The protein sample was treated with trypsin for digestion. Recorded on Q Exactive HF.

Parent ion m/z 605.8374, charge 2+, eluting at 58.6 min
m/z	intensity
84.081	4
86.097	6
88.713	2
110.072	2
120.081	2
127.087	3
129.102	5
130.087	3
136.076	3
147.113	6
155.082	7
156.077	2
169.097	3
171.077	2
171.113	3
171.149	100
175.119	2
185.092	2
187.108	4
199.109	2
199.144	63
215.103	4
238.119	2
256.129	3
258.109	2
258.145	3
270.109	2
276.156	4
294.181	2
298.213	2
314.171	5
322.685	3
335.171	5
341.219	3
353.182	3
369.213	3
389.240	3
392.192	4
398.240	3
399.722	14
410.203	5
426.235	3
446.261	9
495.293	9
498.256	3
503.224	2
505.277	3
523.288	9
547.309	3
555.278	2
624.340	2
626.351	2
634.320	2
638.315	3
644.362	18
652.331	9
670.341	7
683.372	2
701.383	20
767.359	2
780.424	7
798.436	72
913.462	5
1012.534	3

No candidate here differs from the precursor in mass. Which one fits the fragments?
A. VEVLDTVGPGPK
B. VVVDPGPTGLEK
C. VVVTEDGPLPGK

B

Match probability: 99%
Ions assigned:
immonium K-17	84.081
immonium L/I	86.097
int. PG-28	127.087
y1-18	129.102
y1-17	130.087
y1	147.113
int. PG	155.082
int. GL	171.113
a2	171.149
int. VD-28	187.108
int. PT	199.109
b2	199.144
int. VD	215.103
int. GPT-18	238.119
int. GPT	256.129
y2-18	258.145
int. DPG	270.109
y2	276.156
b3	298.213
y6-17^2	314.171
y6^2	322.685
int. PGPT	353.182
int. PTGL	369.213
y3	389.240
y8^2	399.722
int. PGPTG	410.203
y4	446.261
y10-17^2	498.256
int. PGPTGL	523.288
y5	547.309
y6-18	626.351
y6	644.362
y7-18	683.372
y7	701.383
y8-18	780.424
y8	798.436
y9	913.462
y10	1012.534